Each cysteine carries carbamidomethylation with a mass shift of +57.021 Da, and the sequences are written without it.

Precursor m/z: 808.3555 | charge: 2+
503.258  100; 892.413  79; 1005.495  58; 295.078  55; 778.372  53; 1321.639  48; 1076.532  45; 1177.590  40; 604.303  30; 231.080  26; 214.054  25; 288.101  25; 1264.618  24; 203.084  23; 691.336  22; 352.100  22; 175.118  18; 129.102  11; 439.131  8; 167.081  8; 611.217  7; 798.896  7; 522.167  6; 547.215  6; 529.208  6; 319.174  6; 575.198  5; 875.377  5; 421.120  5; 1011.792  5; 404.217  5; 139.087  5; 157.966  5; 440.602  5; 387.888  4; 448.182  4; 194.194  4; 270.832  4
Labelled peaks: 175.12: y1 | 319.17: y3 | 503.26: y5 | 604.30: y6 | 691.34: y7 | 778.37: y8 | 892.41: y9 | 1005.50: y10 | 1076.53: y11 | 1177.59: y12 | 1264.62: y13 | 1321.64: y14 | 295.08: b2 | 352.10: b3 | 439.13: b4 | 611.22: b6 | 875.38: y9-NH3 | 231.08: b2-CH4SO | 288.10: b3-CH4SO | 421.12: b4-H2O | 522.17: b5-H2O | 547.22: b6-CH4SO
Putative peptide: M(ox)M(ox)GSTALNSSTPSGSR
Chance of being right: 0.99
Also possible: none found
PTMs: oxidation on M1 and oxidation on M2; Calculated mass: 1614.6978 Da; Precursor mass error: -0.8 ppm; Share of listed intensity explained: 84%; Backbone bonds with an ion: 12 of 15; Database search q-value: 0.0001; Measured neutral mass: 1614.696 Da; Residues the ladder does not order: P12-S13, G14-S15

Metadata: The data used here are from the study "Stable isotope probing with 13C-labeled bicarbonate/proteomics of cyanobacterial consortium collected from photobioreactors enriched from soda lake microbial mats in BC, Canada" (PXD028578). Stable isotope probing with 13C-bicarbonate combined with metaproteomics was used to follow carbon transfer from the cyanobacterium Candidatus Phormidium alkaliphilum to heterotrophic members of an alkaliphilic soda-lake consortium. Cultures from a stirred photobioreactor received 2% 13C bicarbonate under a 16:8 h light:dark cycle. Samples were taken initially and at the end of each day and night over two days. Experimental condition: organism: cyanobacterial consortium (Candidatus Phormidium alkaliphilum with heterotrophic bacteria); material: cell pellet; treatment: 13C-bicarbonate (2% 13C); setting: stirred photobioreactor, 16:8 h light:dark. The digest was prepared with trypsin. The measurements used Q Exactive as the mass spectrometer and HCD for fragmentation.